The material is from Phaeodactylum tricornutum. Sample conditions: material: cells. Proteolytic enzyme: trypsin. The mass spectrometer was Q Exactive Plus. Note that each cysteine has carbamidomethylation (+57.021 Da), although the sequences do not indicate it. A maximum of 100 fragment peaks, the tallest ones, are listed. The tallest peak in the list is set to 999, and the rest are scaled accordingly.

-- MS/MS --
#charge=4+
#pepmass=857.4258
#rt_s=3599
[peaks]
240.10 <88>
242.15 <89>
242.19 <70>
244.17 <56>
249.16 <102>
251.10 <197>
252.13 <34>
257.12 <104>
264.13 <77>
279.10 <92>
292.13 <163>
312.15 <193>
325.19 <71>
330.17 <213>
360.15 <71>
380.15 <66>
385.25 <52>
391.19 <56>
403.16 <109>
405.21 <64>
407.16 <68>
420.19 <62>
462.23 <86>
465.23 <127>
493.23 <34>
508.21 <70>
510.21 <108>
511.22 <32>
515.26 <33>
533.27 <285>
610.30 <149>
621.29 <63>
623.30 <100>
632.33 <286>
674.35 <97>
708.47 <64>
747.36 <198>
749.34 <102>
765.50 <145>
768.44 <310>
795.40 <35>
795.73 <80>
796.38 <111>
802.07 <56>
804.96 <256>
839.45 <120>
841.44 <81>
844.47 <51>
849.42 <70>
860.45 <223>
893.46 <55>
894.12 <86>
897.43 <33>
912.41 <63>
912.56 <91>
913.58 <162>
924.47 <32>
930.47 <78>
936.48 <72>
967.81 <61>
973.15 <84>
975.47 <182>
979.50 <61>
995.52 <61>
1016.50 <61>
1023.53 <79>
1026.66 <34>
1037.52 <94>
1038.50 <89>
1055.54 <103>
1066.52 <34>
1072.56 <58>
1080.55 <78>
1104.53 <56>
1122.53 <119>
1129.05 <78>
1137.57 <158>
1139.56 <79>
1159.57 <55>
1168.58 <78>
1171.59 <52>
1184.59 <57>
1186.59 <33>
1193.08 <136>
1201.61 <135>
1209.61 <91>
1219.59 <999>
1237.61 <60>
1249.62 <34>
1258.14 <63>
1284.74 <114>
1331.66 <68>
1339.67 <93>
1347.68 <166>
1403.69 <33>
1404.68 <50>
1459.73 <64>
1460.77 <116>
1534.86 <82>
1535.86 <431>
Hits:
* LTDYQQYLQNNGGEDKVLKPFDLDVAASER | 99%
PTMs: none | Theoretical neutral mass: 3425.6739 Da | Precursor mass error: +0.0 ppm | Share of listed intensity explained: 58% | Backbone bonds with an ion: 21 of 29 | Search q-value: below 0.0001 | Protein: Eukaryotic translation initiation factor 3 subunit M (PTTT1_LOCUS25310, A0A8J9S7X9) | Location: 267-296 | Organism: Phaeodactylum tricornutum | Residues whose order the peaks leave open: L1-D3, G12-D15, K16-V17, S28-R30
Peaks accounted for: y11 = 1219.59, y6 = 632.33, y5 = 533.27, y8 = 860.45, b3 = 330.17, y7 = 747.36, int(DY-CO) = 251.10, b3-H2O = 312.15, y9 = 975.47, y12 = 1347.68, int(YQ) = 292.13, y21++ = 1137.57, y11++ = 610.30, y22-NH3++ = 1193.08, y22++ = 1201.61, a4 = 465.23, y10 = 1122.53, y13 = 1460.77, int(QQ) = 257.12, b6 = 749.34, y12++ = 674.35, y24++ = 1339.67, int(DY) = 279.10, int(LQ) = 242.15, y4 = 462.23, b23+++ = 894.12, y19++ = 1023.53, y21-NH3++ = 1129.05, y20++ = 1080.55, int(YQ-CO) = 264.13, int(PFD) = 360.15, int(TDYQ) = 508.21, int(LK) = 242.19, b23-H2O++ = 1331.66, int(DYQ) = 407.16, int(TDY) = 380.15, int(QYL) = 405.21, y23++ = 1258.14, b7 = 912.41, b5 = 621.29, int(YQQ) = 420.19, y3 = 391.19, b19++ = 1104.53, y24+++ = 893.46, y15++ = 844.47, y23-NH3++ = 1249.62, b4 = 493.23, y25++ = 1403.69, y5-H2O = 515.26